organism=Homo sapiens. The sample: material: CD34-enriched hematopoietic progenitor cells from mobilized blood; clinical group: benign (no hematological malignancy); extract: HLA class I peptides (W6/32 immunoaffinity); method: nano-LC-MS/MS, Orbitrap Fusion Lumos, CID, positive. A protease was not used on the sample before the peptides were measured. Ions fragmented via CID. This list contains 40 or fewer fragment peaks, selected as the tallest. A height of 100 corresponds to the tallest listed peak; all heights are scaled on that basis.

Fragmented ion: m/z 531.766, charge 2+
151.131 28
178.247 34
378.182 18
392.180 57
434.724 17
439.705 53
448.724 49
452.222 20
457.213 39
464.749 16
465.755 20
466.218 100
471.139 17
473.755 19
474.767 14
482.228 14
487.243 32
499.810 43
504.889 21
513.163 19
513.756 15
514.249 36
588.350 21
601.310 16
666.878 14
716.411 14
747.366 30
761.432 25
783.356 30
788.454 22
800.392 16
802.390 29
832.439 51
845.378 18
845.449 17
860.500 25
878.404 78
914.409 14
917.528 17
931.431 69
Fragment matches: 747.37 = y6, 878.40 = y7, 439.71 = y7++, 601.31 = b5, 802.39 = b7, 931.43 = b8, 466.22 = b8++, 487.24 = y8-H2O++, 914.41 = b8-NH3, 457.21 = b8-H2O++
Suggested sequence: ALMERNSEL (0.99)
Chemical formula: C43H75N13O16S | Theoretical neutral mass: 1061.5175 Da | Intensity explained: 39% | Backbone bonds with an ion: 5 of 8 | Protein: Myomegalin (PDE4DIP, Q5VU43) | Protein's organism: Homo sapiens | Measured neutral mass: 1061.517 Da